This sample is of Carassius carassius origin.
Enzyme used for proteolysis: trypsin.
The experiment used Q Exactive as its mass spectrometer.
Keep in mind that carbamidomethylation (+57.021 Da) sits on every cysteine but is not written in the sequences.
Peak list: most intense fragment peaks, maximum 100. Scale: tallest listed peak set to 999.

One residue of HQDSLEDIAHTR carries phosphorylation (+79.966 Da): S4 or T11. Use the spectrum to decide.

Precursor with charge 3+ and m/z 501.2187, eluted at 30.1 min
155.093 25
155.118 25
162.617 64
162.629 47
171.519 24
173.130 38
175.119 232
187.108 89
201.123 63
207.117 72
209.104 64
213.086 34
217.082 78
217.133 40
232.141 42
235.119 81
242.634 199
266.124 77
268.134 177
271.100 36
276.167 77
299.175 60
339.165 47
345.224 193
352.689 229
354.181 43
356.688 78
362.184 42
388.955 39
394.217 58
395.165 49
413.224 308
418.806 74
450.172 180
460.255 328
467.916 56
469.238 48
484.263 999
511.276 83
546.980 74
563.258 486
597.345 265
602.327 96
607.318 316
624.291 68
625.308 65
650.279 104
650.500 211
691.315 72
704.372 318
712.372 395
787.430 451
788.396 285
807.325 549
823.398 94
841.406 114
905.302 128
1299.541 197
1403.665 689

Modification site S4, peptide HQDS[+79.9663]LEDIAHTR. S4 fits y3 at 413.224, y4 at 484.263 and y6 at 712.372; the alternative, T11, fails to.

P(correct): 99%
Fragment matches: 175.12 is y1 | 276.17 is y2 | 413.22 is y3 | 207.12 is y3++ | 484.26 is y4 | 242.63 is y4++ | 597.35 is y5 | 299.18 is y5++ | 712.37 is y6 | 356.69 is y6++ | 841.41 is y7 | 266.12 is b2 | 905.30 is b7 | 823.40 is y7-H2O | 469.24 is y8-NH3++ | 450.17 is b4-H3PO4 | 563.26 is b5-H3PO4 | 807.33 is b7-H3PO4 | 209.10 is internal-AH